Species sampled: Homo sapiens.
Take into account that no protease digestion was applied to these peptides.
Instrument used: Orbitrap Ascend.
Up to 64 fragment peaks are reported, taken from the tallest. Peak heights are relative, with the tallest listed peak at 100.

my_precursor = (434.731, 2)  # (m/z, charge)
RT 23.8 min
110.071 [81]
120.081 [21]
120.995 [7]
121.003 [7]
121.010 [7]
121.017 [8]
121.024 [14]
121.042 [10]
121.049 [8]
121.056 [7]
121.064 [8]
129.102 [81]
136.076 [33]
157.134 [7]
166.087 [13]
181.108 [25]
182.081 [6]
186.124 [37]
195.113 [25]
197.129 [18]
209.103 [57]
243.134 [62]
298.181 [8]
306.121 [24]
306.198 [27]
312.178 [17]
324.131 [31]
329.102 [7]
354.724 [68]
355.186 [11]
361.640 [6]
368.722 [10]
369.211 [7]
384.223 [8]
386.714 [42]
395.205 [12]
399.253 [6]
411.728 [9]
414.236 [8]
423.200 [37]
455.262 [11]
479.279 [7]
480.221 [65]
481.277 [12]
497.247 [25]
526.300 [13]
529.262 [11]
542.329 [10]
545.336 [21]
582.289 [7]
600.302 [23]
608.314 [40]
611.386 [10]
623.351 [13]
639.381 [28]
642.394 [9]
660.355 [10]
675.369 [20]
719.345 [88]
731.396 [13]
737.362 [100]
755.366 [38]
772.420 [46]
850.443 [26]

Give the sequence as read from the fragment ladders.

The precursor ion at m/z 434.731 carries charge 2+, so its neutral mass is 867.447 Da.

y series, read from the C-terminus, beginning at water plus a proton (19.018):
y(n) 545.336: +526.318 = an open gap
y(n) 660.355: +115.019 = D
y(n) 731.396: +71.041 = A
Mass difference, last y ion to MH+: 137.06 = H

b series (read from the N-terminus; start 1.007, a proton):
b2 209.103: +208.096 = possibly A + H (order not shown)
b3 324.131: +115.028 = D
b4 423.200: +99.069 = V
b5 480.221: +57.021 = G
b6 608.314: +128.093 = K
b7 737.362: +129.048 = E
Taking water and the last b ion from MH+ leaves 113.08 = L/I

Sequence matched: HADVGKEL (theoretical mass 867.445 Da). The mass differences alone cannot distinguish L from I.

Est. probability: 99%
Peak assignments: 110.07 = immonium H, 181.11 = a2, 186.12 = int GK, 209.10 = b2, 243.13 = y2-H2O, 306.12 = b3-H2O, 324.13 = b3, 395.21 = a4, 414.24 = int VGKE, 423.20 = b4, 480.22 = b5, 545.34 = y5, 608.31 = b6, 660.36 = y6, 719.35 = b7-H2O, 731.40 = y7, 737.36 = b7
Likely also present: PPSAKAAID [z=2] - 195.11 = b2, 481.28 = b5, 623.35 = b7, 675.37 = y7, 772.42 = y8